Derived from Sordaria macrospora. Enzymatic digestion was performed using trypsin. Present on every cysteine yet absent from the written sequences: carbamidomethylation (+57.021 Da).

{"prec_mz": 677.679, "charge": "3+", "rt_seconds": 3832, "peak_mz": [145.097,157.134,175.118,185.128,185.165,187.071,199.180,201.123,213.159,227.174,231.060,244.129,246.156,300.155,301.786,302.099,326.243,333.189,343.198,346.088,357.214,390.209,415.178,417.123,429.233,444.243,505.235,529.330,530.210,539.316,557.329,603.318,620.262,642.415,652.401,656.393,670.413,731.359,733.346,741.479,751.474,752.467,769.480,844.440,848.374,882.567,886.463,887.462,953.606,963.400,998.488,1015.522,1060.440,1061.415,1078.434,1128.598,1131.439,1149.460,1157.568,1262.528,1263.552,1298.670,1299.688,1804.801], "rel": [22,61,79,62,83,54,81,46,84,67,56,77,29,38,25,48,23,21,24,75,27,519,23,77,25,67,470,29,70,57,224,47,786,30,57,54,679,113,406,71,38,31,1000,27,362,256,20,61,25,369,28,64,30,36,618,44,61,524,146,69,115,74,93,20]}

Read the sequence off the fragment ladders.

For precursor m/z 677.679 and charge 3+: neutral mass 2030.015 Da.

The y series is read from the C-terminus and starts from water plus a proton (19.018):
y1 175.118: +156.100 = R
y2 246.156: +71.038 = A
y3 333.189: +87.033 = S
y4 390.209: +57.020 = G
y5 505.235: +115.026 = D
y6 620.262: +115.027 = D
y7 733.346: +113.084 = L/I
y8 848.374: +115.028 = D
y9 963.400: +115.026 = D
y10 1078.434: +115.034 = D
y11 1149.460: +71.026 = A
Delta (MH+ - last y): 881.56 = a gap that this step does not resolve

b ions: N-terminus first, starting mass one proton (1.007):
b2 244.129: +243.122 = perhaps D + K, or R + S (order unknown)
b4 444.243: +200.114 = perhaps L/I + S, or T + V (order unknown)
b5 557.329: +113.086 = L/I
b6 670.413: +113.084 = L/I
b7 769.480: +99.067 = V
b8 882.567: +113.087 = L/I
b9 953.606: +71.039 = A
b? 1298.670: +345.064 = a gap that this step does not resolve

Reading, N- to C-terminus: [243.122 Da][200.114 Da]LLVLADDDLDDGSAR (unresolved stretches are given as masses). L stands for leucine or isoleucine, which have the same mass.

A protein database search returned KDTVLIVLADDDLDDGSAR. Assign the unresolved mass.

The gap of 243.122 is KD, calculated 243.122.
The gap of 200.114 is TV, calculated 200.116.
Calculated mass 2030.017 Da; observed 2030.015 Da.

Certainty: high
Fragment ions:
| m/z | ion |
|---|---|
| 769.480 | b7 |
| 620.262 | y6 |
| 670.413 | b6 |
| 1078.434 | y10 |
| 1149.460 | y11 |
| 390.209 | y4 |
| 505.235 | y5 |
| 733.346 | y7 |
| 963.400 | y9 |
| 848.374 | y8 |
| 882.567 | b8 |
| 557.329 | b5 |
| 213.159 | internal-VL |
| 185.165 | internal-VL-CO |
| 199.180 | internal-LI-CO |
| 175.118 | y1 |
| 244.129 | b2 |
| 417.123 | internal-ADDD |
| 346.088 | internal-DDD |
| 1298.670 | b12 |
| 444.243 | b4 |
| 227.174 | internal-LI |
| 185.128 | internal-LA |
| 157.134 | internal-LA-CO |
| 652.401 | b6-H2O |
| 539.316 | b5-H2O |
| 231.060 | internal-DD |
| 187.071 | internal-AD |
| 302.099 | internal-ADD |
| 201.123 | internal-TV |
| 751.474 | b7-H2O |
| 300.155 | internal-LAD |
| 642.415 | a6 |
| 529.330 | a5 |
| 246.156 | y2 |
| 429.233 | internal-DTVL |
| 953.606 | b9 |
| 326.243 | internal-VLI |
| 415.178 | internal-LADD |
| 333.189 | y3 |